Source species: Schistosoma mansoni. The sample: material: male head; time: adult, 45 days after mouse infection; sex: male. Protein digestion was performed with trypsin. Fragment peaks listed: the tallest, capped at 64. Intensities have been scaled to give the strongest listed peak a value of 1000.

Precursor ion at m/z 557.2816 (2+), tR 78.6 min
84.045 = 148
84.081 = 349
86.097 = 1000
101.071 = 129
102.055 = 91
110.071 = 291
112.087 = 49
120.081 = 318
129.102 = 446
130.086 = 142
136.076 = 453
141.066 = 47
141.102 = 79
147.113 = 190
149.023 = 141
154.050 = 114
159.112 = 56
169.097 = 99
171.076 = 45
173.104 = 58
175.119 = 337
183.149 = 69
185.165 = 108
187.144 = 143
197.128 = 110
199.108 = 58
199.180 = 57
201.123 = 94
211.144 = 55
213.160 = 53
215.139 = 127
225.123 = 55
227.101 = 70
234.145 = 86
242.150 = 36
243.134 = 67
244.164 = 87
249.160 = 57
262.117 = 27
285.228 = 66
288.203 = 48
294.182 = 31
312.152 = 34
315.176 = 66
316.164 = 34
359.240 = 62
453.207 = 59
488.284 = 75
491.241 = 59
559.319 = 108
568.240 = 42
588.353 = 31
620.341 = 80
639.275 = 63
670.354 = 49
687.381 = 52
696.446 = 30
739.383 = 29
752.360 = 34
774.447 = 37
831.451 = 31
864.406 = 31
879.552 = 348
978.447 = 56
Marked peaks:
y1: 175.119
y2: 288.203
y3: 359.240
y4: 488.284
y5: 559.319
y6: 687.381
b2: 225.123
b3: 312.152
y6-NH3: 670.354
a1: 84.045
a2: 197.128
imm. L/I: 86.097
imm. Q: 101.071
imm. E: 102.055
imm. R-NH3: 112.087
Assignment: [Gln->pyro-Glu]-QLSDQAEALR, probability 99%
Chemical formula: C46H76N14O18; Precursor error: +2.2 ppm; Share of listed intensity explained: 31%; Bonds covered: 8 of 9; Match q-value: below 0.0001